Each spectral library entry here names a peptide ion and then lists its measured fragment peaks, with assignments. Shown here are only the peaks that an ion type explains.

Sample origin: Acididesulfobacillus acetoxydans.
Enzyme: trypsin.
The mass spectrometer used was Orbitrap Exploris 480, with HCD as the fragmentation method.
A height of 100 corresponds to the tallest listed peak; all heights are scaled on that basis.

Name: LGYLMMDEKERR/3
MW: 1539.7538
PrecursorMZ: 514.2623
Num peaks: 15
102.056 18 imm E
112.088 13 imm R-NH3
136.077 50 imm Y
143.119 23 a2+
171.114 52 b2+
175.120 56 y1+
334.179 11 b3+
359.207 11 y5++
482.237 13 y7++
547.762 45 y8++
604.305 49 y9++
685.838 30 y10++
705.840 12 y11-NH3++
709.336 9 b6+
714.344 100 y11++
Match confidence: 99%